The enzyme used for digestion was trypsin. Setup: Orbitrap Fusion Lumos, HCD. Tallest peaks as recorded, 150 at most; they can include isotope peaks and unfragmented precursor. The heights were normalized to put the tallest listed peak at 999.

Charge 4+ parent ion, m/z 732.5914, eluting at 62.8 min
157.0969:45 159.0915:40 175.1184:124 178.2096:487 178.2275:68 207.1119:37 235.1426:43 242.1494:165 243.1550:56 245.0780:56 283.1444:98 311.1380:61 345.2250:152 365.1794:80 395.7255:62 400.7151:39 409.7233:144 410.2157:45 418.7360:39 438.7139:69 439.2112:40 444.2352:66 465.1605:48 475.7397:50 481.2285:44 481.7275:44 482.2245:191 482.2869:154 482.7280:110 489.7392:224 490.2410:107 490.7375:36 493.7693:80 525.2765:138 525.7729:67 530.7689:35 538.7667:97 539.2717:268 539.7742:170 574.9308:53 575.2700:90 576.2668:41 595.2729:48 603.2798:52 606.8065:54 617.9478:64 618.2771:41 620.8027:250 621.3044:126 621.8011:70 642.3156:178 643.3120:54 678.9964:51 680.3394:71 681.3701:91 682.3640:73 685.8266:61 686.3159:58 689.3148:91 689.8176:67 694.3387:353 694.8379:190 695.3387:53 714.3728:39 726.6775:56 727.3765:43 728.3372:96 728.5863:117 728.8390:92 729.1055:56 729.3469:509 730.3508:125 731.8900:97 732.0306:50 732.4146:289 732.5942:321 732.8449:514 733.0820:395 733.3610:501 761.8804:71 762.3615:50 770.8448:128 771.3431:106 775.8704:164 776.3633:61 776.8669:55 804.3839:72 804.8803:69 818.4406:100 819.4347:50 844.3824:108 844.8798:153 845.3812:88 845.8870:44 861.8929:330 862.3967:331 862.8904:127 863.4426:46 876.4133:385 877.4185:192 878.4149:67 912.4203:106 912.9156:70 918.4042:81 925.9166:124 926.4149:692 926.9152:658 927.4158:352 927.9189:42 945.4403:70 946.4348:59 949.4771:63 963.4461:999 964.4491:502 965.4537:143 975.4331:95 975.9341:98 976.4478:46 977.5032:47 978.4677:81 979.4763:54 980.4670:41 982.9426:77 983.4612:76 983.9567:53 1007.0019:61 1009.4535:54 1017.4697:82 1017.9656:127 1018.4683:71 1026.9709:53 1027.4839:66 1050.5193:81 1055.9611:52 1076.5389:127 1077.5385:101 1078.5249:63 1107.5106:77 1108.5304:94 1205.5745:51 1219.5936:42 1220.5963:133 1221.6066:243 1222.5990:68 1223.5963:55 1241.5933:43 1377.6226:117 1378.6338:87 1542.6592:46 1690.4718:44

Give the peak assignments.
y1 175.1184
y3 345.2250
y4 482.2869
y5 642.3156
y6 729.3469
y6²⁺ 365.1794
y7 876.4133
y7²⁺ 438.7139
y8 963.4461
y8²⁺ 482.2245
y9 1076.5389
y9²⁺ 538.7667
y10 1205.5745
y12 1377.6226
y12²⁺ 689.3148
y13²⁺ 770.8448
y14²⁺ 844.3824
y15²⁺ 925.9166
y16²⁺ 975.4331
b6 681.3701
b7 818.4406
b7²⁺ 409.7233
b8 978.4677
b8²⁺ 489.7392
b9²⁺ 539.2717
b10²⁺ 620.8027
b11²⁺ 694.3387
b12²⁺ 775.8704
b13²⁺ 804.3839
b14²⁺ 861.8929
b14³⁺ 574.9308
b15²⁺ 926.4149
b15³⁺ 617.9478
b23³⁺ 918.4042
y8-H2O 945.4403
b7-H2O²⁺ 400.7151
b8-NH3²⁺ 481.2285
b11-NH3²⁺ 685.8266
b17-H2O²⁺ 1017.4697
b17-NH3²⁺ 1017.9656
p-NH3⁴⁺ 728.3372
p⁴⁺ 732.5942
p³⁺ 976.4478
internal DE 245.0780
internal YF-CO 283.1444
internal YF 311.1380
internal YGDE 465.1605
y7²⁺ M+1 439.2112
b8-NH3²⁺ M+1 481.7275
y8²⁺ M+1 482.7280
b8²⁺ M+1 490.2410
b9²⁺ M+1 539.7742
b14³⁺ M+1 575.2700
b15³⁺ M+1 618.2771
b10²⁺ M+1 621.3044
b10²⁺ M+2 621.8011
y12²⁺ M+1 689.8176
b11²⁺ M+1 694.8379
b11²⁺ M+2 695.3387
p-NH3⁴⁺ M+1 728.5863
p-NH3⁴⁺ M+2 728.8390
y6 M+1 730.3508
p⁴⁺ M+1 732.8449
y13²⁺ M+1 771.3431
b13²⁺ M+1 804.8803
y14²⁺ M+1 844.8798
y14²⁺ M+2 845.3812
y14²⁺ M+3 845.8870
b14²⁺ M+1 862.3967
y7 M+1 877.4185
y7 M+2 878.4149
b15²⁺ M+1 926.9152
b15²⁺ M+2 927.4158
b15²⁺ M+3 927.9189
y8 M+1 964.4491
y8 M+2 965.4537
y16²⁺ M+1 975.9341
b8 M+1 979.4763
b17-NH3²⁺ M+1 1018.4683
y9 M+1 1077.5385
y12 M+1 1378.6338

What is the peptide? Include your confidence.
KNRPANHC[Carbamidomethyl]VYFYGDEISFSC[Carbamidomethyl]HGIR
P(correct): 99%

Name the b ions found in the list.
b6, b7, b8, b9, b10, b11, b12, b13, b14, b15 and b23.

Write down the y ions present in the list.
y1, y3, y4, y5, y6, y7, y8, y9, y10, y12, y13, y14, y15 and y16.